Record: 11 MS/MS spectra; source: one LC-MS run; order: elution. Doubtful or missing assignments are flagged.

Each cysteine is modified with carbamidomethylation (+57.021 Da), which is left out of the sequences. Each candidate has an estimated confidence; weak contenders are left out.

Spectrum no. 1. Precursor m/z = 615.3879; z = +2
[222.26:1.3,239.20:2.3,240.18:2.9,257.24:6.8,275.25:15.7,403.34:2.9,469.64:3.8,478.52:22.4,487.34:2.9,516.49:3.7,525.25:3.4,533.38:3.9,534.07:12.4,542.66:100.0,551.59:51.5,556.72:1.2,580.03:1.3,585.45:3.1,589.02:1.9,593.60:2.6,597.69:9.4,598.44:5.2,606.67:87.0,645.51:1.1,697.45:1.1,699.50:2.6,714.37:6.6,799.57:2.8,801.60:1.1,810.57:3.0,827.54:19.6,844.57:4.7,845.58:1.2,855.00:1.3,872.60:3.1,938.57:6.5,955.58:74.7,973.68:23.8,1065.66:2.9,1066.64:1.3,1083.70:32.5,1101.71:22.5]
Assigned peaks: -
Possible sequences: none found

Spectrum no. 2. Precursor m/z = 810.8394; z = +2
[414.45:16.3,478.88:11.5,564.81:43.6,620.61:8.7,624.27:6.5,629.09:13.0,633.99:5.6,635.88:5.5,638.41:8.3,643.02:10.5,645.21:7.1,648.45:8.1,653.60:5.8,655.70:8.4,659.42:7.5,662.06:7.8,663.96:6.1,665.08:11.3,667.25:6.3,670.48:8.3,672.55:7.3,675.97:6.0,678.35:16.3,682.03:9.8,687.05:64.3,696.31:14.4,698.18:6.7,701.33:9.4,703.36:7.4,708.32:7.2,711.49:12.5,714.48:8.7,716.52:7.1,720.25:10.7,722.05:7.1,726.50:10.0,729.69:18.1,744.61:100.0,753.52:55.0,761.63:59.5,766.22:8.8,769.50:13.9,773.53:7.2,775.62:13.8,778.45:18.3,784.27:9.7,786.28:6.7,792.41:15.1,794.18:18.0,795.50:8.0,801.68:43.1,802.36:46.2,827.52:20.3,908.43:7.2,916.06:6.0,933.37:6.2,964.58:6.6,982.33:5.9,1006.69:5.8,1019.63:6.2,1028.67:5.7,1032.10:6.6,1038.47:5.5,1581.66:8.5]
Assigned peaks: -
Possible sequences: unassigned

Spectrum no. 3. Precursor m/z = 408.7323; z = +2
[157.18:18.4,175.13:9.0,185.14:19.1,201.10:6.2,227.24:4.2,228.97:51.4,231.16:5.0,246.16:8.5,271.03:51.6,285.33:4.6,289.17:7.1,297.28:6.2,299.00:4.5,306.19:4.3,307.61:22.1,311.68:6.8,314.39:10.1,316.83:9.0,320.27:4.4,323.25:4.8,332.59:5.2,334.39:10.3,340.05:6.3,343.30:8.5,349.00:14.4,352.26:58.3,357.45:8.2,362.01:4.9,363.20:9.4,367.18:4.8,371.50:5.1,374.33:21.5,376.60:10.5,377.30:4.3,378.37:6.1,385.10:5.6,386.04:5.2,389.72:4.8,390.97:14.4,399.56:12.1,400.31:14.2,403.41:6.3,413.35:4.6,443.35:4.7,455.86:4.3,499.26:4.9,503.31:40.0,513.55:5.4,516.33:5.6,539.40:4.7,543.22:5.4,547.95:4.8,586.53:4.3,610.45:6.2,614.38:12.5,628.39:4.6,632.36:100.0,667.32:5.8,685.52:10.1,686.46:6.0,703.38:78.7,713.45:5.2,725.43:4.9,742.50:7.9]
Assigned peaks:
632.36 → y5
703.38 → y6
352.26 → y6++
503.31 → y4
374.33 → y3
185.14 → b2
157.18 → a2
614.38 → y5-H2O or a6
399.56 → precursor-H2O++
175.13 → y1
316.83 → y5++
246.16 → y2
343.30 → y6-H2O++
443.35 → b4
Possible sequences:
1) LAEEKAR (strong)
Formula: C34H61N11O12; Precursor mass error: -0.1 ppm; Residues the ladder does not order: none

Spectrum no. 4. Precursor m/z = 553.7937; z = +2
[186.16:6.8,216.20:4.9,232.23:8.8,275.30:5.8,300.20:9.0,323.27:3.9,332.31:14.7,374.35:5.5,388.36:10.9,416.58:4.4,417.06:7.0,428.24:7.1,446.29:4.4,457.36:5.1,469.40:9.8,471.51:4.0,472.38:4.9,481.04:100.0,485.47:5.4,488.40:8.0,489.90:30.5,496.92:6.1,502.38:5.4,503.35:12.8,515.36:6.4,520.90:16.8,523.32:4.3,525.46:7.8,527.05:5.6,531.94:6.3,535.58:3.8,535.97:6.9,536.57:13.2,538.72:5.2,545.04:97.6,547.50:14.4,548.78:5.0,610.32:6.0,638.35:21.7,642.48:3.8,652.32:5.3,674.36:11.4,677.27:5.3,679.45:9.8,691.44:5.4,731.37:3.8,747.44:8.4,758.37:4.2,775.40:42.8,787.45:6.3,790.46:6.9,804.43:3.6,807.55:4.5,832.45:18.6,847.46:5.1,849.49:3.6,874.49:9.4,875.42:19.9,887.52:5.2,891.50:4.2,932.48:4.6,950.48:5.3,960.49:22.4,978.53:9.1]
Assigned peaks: -
Possible sequences: unknown

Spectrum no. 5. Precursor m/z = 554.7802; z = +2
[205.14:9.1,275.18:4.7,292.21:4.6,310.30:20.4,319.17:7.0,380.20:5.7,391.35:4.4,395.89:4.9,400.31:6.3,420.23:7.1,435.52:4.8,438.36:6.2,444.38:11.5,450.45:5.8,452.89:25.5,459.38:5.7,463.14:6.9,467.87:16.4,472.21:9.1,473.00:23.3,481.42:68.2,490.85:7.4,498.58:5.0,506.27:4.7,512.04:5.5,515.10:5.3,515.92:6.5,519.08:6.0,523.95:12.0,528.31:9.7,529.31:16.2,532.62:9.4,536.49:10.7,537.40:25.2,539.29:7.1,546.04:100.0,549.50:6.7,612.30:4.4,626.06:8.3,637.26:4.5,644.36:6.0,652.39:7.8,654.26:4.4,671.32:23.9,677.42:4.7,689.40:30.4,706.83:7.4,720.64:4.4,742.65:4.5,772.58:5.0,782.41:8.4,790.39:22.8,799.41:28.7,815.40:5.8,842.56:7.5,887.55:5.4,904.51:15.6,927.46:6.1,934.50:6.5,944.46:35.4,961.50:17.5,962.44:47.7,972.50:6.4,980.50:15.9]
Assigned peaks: -
Possible sequences: none found

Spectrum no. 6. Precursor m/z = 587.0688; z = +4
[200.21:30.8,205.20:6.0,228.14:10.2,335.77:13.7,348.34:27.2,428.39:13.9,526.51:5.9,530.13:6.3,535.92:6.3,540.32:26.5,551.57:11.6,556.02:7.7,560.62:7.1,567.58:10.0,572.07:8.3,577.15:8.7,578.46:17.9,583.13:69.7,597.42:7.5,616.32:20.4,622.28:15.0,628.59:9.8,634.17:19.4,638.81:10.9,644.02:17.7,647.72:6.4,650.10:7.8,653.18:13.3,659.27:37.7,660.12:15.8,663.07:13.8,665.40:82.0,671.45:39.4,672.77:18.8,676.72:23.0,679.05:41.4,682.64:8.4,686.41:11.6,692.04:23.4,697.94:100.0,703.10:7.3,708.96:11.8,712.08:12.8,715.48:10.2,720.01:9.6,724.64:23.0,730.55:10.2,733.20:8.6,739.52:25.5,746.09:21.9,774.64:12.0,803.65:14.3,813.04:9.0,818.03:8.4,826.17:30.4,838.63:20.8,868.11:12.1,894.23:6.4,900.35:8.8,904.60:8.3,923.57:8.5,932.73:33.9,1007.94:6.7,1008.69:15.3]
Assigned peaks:
697.94 → y12++
826.17 → y14++
348.34 → b6++
540.32 → b9++
724.64 → b19+++
746.09 → b13++
838.63 → b15++
634.17 → y11++
644.02 → b11-H2O++
428.39 → y7++
335.77 → y5++
774.64 → b14++
1007.94 → b18++
Possible sequences:
1) IGRRPDQQQPQGEGKPIERR (strong)
Formula: C97H165N37O31; Precursor mass error: -0.5 ppm; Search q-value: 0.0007; Residues the ladder does not order: I1-D6, P10-E13, P16-E18

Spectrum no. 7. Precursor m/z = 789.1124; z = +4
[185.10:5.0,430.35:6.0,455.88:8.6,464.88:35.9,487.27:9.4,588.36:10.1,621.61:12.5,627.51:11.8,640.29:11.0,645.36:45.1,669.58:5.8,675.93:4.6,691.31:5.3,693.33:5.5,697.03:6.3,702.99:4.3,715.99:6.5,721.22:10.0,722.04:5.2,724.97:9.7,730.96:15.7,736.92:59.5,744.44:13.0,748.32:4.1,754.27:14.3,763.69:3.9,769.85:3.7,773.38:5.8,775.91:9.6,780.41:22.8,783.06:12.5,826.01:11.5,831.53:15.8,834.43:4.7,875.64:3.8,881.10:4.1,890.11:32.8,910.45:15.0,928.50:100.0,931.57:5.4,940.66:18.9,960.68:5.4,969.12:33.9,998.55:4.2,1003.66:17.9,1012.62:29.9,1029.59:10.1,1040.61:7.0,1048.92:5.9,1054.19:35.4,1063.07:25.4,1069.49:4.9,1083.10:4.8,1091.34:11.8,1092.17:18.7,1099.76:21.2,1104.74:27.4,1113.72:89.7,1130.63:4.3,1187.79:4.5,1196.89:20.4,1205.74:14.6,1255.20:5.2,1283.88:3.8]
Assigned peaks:
928.50 → y10
1113.72 → b21++
736.92 → y23+++
645.36 → y7
464.88 → y10++
1054.19 → b20-H2O++
969.12 → b18++
890.11 → b16++
1012.62 → b19++ or y11-NH3
1104.74 → y23++ or b21-H2O++
1063.07 → b20++
1196.89 → b23-H2O++ or b23-NH3++
940.66 → b17++
1003.66 → b19-H2O++
831.53 → y9
910.45 → y10-H2O
1205.74 → b23++
744.44 → y8
627.51 → b17+++ or y7-H2O
826.01 → b15++
588.36 → y6
1029.59 → y11
487.27 → y5
931.57 → b17-H2O++
1255.20 → b24++
1130.63 → y12
881.10 → b16-H2O++
1283.88 → b25++
Possible sequences:
1) SEDNQERSRTGSESSQTGSTTPSVGTGPTGR (very strong)
Formula: C121H201N43O56; Precursor mass error: +0.1 ppm; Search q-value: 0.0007; Residues the ladder does not order: S1-S8, R9-S15, G27-R31

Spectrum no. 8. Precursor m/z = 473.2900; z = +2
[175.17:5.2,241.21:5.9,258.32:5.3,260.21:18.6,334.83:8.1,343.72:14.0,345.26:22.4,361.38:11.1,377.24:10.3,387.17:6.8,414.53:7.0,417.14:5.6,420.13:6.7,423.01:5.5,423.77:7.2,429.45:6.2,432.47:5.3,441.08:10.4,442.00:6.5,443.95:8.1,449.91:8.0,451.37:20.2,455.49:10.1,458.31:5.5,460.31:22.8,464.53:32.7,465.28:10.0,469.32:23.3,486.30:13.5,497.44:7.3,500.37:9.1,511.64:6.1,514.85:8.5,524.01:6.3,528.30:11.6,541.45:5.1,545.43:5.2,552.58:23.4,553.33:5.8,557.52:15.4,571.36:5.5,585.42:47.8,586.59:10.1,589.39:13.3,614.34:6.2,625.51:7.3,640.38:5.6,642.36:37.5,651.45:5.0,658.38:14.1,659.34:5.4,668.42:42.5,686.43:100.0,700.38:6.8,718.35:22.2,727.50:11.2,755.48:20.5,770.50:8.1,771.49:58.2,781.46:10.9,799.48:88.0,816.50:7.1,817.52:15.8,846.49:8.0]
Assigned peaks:
686.43 → b6
799.48 → b7
585.42 → b5
668.42 → b6-H2O
464.53 → precursor-H2O++
469.32 → b4-NH3
460.31 → y4
260.21 → y2
658.38 → a6
343.72 → b6++
486.30 → b4
361.38 → y3
781.46 → b7-H2O
586.59 → b5 13C
387.17 → b3
241.21 → b2-NH3
458.31 → a4
258.32 → b2
541.45 → y5-H2O
Possible sequences:
1) TREVVTLK (strong)
Formula: C41H76N12O13; Precursor mass error: -0.0 ppm; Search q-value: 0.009; Residues the ladder does not order: T1-R2

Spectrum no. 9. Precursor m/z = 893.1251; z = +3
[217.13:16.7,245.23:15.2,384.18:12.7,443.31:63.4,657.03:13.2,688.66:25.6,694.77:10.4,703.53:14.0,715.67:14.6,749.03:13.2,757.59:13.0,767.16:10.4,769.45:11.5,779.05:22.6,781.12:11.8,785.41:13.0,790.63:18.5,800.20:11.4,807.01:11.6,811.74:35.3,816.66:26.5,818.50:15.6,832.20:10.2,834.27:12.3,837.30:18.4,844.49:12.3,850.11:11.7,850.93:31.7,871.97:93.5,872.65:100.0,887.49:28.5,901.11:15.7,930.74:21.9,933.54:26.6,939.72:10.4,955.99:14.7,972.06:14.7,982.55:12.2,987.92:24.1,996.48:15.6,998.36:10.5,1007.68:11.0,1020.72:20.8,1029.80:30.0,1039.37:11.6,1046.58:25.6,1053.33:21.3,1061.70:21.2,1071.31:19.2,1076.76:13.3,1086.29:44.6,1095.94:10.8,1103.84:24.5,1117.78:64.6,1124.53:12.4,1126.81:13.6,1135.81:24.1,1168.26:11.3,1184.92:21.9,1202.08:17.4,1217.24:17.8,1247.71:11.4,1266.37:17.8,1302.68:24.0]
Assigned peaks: -
Possible sequences: not identified

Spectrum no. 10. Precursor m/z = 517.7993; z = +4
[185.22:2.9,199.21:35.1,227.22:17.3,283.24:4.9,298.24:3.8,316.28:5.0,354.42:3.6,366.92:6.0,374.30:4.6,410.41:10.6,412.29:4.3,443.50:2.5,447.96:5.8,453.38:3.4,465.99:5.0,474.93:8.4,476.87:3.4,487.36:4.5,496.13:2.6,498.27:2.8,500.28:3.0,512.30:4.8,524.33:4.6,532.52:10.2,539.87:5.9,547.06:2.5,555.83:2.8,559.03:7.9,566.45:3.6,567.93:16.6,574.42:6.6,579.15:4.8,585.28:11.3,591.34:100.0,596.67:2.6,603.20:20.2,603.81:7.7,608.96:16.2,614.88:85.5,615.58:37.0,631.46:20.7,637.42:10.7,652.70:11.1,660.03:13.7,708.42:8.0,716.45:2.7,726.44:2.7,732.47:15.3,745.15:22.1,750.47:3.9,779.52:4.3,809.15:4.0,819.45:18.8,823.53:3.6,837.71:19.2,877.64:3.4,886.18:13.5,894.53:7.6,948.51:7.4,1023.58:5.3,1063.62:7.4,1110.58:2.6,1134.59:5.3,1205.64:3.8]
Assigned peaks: -
Possible sequences: unidentified

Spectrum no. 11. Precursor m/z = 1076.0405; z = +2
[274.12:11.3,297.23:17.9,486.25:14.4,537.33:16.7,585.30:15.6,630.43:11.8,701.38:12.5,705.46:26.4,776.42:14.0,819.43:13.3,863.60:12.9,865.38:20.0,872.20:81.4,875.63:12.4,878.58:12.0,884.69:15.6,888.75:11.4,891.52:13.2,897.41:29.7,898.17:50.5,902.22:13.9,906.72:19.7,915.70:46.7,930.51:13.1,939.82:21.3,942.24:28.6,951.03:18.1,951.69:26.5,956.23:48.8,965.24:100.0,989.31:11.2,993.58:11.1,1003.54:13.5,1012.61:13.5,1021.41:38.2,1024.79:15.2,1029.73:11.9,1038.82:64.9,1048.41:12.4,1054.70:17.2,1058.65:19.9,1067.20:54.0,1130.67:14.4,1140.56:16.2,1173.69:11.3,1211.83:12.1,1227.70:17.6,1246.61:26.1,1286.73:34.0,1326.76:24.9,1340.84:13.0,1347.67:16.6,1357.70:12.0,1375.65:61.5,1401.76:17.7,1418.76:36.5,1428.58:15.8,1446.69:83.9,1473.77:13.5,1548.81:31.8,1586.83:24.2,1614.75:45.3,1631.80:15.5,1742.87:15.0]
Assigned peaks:
965.24 → b18++
1446.69 → b13
872.20 → b16++
1038.82 → b19++
1375.65 → b12
1067.20 → precursor-H2O++
915.70 → b17++
1614.75 → b15
1021.41 → b9
1286.73 → y12
1548.81 → y14
705.46 → y7
1246.61 → b11
1586.83 → a15
865.38 → b8
1401.76 → y13
537.33 → y5
1347.67 → a12
585.30 → b6-H2O
1742.87 → b16
486.25 → b5-H2O
1130.67 → y11
776.42 → y8
1003.54 → b9-H2O
930.51 → y17-H2O++
701.38 → y13++
1357.70 → b12-H2O
274.12 → b3
Possible sequences:
1) TGDETVFDRPKEAPAKSVFG (very strong)
Formula: C95H147N25O32; Precursor mass error: +1.0 ppm; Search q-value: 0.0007; Residues the ladder does not order: T1-D3, E4-V6, P10-K11, P14-A15

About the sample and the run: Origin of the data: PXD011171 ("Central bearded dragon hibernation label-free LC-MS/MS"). In terms of species, the sample is from Pogona vitticeps. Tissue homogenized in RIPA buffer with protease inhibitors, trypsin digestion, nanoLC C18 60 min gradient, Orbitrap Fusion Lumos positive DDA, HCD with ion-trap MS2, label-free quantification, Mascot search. Proteolysis was carried out with trypsin. Source instrument: Orbitrap Fusion Lumos. Fragment tolerance: 0.5 m/z.